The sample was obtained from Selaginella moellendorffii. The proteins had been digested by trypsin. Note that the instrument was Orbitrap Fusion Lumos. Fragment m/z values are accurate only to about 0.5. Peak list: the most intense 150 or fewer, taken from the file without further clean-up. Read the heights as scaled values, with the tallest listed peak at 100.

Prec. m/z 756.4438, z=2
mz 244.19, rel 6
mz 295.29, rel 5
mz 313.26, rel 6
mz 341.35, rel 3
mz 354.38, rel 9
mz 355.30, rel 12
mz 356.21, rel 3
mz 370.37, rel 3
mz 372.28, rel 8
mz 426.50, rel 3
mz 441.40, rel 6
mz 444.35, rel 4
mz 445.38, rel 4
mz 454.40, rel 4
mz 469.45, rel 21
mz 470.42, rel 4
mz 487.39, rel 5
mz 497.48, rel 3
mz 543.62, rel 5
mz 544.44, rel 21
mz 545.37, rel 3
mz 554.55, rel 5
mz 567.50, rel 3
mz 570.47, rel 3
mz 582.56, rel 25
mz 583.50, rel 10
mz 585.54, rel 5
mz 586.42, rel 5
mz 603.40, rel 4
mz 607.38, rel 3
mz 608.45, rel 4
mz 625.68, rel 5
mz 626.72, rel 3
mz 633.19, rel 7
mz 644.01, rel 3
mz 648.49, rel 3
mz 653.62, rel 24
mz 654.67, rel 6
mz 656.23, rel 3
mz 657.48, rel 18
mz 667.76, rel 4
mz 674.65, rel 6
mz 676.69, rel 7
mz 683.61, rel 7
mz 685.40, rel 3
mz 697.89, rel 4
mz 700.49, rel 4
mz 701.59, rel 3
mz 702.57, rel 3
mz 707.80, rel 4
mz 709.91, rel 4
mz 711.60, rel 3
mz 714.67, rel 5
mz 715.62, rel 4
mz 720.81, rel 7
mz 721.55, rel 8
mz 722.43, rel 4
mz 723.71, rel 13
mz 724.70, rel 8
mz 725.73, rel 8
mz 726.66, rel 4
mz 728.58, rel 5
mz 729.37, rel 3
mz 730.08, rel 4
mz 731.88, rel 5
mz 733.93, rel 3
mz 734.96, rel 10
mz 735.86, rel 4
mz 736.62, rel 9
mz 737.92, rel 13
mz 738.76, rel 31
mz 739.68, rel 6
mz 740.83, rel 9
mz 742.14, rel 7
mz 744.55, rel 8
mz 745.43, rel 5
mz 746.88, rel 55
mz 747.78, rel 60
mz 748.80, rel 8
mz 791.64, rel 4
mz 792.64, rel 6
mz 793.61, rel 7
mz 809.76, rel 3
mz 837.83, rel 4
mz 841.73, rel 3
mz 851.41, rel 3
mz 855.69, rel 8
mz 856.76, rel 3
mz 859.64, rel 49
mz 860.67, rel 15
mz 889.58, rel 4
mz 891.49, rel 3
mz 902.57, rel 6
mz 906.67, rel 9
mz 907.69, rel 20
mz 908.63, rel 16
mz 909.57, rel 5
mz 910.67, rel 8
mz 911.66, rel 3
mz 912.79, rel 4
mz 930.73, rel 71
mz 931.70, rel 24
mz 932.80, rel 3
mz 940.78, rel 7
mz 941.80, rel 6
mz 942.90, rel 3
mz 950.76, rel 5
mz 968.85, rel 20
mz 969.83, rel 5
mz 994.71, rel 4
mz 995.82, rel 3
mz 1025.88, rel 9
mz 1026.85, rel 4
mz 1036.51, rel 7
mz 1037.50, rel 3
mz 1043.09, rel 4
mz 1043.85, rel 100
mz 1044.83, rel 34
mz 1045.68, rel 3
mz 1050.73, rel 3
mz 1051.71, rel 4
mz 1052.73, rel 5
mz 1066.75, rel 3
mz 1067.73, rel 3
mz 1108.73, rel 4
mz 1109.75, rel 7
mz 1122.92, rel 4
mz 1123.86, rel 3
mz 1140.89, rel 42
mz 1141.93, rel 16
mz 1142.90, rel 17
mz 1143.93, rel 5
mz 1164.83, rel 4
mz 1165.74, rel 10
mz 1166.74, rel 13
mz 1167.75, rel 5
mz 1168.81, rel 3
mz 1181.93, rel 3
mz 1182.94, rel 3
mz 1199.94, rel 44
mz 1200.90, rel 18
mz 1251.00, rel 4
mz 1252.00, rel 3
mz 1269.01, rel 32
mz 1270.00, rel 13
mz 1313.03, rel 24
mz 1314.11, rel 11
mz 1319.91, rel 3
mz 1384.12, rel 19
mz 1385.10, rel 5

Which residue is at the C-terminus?
The residue is lysine (K).

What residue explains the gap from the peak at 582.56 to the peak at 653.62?
The observed gap, 71.06, agrees with the residue mass of alanine (A), 71.04.

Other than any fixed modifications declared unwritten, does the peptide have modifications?
No, none to report.

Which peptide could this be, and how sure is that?
KAIGVLATTLGDQPK
ID confidence: 0.99
Alternatives: nothing close

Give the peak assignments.
487.39 -> y4, 544.44 -> y5, 657.48 -> y6, 859.64 -> y8, 930.73 -> y9, 1043.85 -> y10, 1142.90 -> y11, 1199.94 -> y12, 1313.03 -> y13, 1384.12 -> y14, 370.37 -> b4, 469.45 -> b5, 582.56 -> b6, 653.62 -> b7, 855.69 -> b9, 968.85 -> b10, 1025.88 -> b11, 1140.89 -> b12, 1269.01 -> b13, 354.38 -> y3-H2O, 355.30 -> y3-NH3, 736.62 -> b8-H2O, 837.83 -> b9-H2O, 1122.92 -> b12-H2O, 1251.00 -> b13-H2O, 747.78 -> prec-H2O 2+, 356.21 -> y3-NH3 iso1, 545.37 -> y5 iso1, 583.50 -> b6 iso1, 654.67 -> b7 iso1, 856.76 -> b9 iso1, 860.67 -> y8 iso1, 931.70 -> y9 iso1, 969.83 -> b10 iso1, 1044.83 -> y10 iso1, 1141.93 -> b12 iso1, 1143.93 -> y11 iso1, 1200.90 -> y12 iso1, 1270.00 -> b13 iso1, 1314.11 -> y13 iso1, 1385.10 -> y14 iso1

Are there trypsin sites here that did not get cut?
1: after K1.

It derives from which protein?
long-chain-alcohol oxidase (SELMODRAFT_116855, D8SH84), residues 355 to 369 (other genes whose proteins hold it: 2).

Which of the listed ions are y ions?
y4, y5, y6, y8, y9, y10, y11, y12, y13 and y14.